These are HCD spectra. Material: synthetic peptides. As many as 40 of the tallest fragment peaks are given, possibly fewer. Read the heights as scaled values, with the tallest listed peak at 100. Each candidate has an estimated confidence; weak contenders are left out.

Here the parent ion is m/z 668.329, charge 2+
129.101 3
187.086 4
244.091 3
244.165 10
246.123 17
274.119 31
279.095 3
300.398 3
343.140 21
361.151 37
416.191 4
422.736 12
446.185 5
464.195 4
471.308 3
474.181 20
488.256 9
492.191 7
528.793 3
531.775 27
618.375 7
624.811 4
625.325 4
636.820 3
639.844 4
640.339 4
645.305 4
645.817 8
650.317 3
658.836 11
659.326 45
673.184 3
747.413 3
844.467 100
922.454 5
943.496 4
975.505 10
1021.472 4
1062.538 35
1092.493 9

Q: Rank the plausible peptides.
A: SWSMPEFRAPK
Posterior probability: 0.99

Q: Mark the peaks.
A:
y(2) 244.165
y(4) 471.308
y(5) 618.375
y(6) 747.413
y(7) 844.467
y(7)²⁺ 422.736
y(8) 975.505
y(8)²⁺ 488.256
y(9) 1062.538
y(9)²⁺ 531.775
y(10)²⁺ 624.811
b(2) 274.119
b(3) 361.151
b(4) 492.191
b(9) 1092.493
y(1)-H2O 129.101
b(3)-H2O 343.140
b(4)-H2O 474.181
a(2) 246.123
a(4) 464.195
precursor-H2O²⁺ 659.326

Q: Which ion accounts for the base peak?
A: m/z 844.467 represents y(7), namely the last 7 residues (PEFRAPK), charge 1+.

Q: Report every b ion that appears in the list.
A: b2, b3, b4 and b9.